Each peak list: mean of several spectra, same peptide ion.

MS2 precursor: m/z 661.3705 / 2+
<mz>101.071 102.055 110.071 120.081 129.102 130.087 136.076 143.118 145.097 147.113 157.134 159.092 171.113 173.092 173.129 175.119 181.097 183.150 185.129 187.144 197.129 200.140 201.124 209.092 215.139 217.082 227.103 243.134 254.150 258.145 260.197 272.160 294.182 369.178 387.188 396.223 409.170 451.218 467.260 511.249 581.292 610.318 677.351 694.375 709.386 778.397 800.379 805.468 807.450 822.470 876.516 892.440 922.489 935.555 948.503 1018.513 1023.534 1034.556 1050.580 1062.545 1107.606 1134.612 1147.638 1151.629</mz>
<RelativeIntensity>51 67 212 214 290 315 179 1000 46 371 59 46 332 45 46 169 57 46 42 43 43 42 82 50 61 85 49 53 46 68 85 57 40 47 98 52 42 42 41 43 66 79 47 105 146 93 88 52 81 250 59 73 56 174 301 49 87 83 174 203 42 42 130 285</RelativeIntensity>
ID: GITDILVVDNLK, carrying a sodium ion in place of a proton (+21.982 Da) at an undetermined site (99%)
Assigned peaks: 129.102 [y1-H2O], 130.087 [y1-NH3], 143.118 [a2], 147.113 [y1], 171.113 [b2], 187.144 [int(IT-CO)], 197.129 [int(IT-H2O)], 215.139 [int(IT)], 217.082 [int(TD)], 254.150 [b3-H2O], 260.197 [y2], 272.160 [b3], 369.178 [b4-H2O], 387.188 [b4], 511.249 [y4], 610.318 [y5], 709.386 [y6], 822.470 [y7], 935.555 [y8], 948.503 [b9], 1034.556 [a10], 1050.580 [y9], 1062.545 [b10], 1134.612 [y10-NH3], 1151.629 [y10]

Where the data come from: Organism: Escherichia coli. The experiment used HCD for fragmentation.